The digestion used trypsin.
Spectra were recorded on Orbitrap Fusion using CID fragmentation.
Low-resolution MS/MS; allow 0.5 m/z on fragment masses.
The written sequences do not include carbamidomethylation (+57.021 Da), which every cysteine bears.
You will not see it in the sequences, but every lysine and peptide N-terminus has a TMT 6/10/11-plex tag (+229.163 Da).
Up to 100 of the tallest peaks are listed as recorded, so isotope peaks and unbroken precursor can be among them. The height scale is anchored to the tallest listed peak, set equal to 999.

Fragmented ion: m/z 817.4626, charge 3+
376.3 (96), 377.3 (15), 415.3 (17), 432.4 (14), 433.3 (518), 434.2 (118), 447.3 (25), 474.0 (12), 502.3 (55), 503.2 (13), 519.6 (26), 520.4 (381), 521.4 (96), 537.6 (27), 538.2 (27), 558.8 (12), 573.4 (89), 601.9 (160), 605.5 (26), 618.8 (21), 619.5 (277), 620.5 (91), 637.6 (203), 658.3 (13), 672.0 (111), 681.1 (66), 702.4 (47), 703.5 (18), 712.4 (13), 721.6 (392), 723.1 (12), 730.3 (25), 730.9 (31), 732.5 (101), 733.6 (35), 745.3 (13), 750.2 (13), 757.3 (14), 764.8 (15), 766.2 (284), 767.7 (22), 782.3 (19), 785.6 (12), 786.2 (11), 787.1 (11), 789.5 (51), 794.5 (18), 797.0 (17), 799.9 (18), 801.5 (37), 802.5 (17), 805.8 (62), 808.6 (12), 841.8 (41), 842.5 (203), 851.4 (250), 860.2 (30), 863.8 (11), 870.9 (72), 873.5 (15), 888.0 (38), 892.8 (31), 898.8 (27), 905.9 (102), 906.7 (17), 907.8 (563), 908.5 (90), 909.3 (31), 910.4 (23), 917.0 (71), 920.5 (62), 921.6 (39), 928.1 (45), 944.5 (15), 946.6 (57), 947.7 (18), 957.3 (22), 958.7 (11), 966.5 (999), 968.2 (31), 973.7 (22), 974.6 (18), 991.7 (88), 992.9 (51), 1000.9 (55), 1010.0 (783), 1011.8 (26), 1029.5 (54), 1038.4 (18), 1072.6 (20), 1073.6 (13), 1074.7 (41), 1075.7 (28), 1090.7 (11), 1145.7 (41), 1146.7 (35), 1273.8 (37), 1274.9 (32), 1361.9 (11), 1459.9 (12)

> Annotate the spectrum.
376.3  y1 +K
433.3  y2 +G
520.4  y3 +S
619.5  y4 +V
732.5  y5 +L
920.5  y7 +TS
991.7  y8 +A
1011.8  y20++
702.4  b5
946.6  b7 +LM
1074.7  b9 +GA
1145.7  b10 +A
573.4  b10++
601.9  b11++ +G
1273.8  b12 +A
637.6  b12++
766.2  b15++ +SVA
860.2  b17++ +TS
966.5  b19++ +LV
1010.0  b20++ +S
801.5  y6-H2O
1072.6  y9-H2O
672.0  b13-H2O++
721.6  b14-H2O++
907.8  b18-H2O++
851.4  b17-H2O++ or b17-NH3++
377.3  y1 13C
434.2  y2 13C
521.4  y3 13C
620.5  y4 13C
703.5  b5 13C
733.6  y5 13C
802.5  y6-H2O 13C
921.6  y7 13C
947.7  b7 13C
992.9  y8 13C
1073.6  y9-H2O 13C
1146.7  b10 13C
1274.9  b12 13C

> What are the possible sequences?
AQTTALMGAAGASVATSLVSGK, probability 99%

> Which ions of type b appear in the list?
b5, b7, b9, b10, b11, b12, b15, b17, b19 and b20.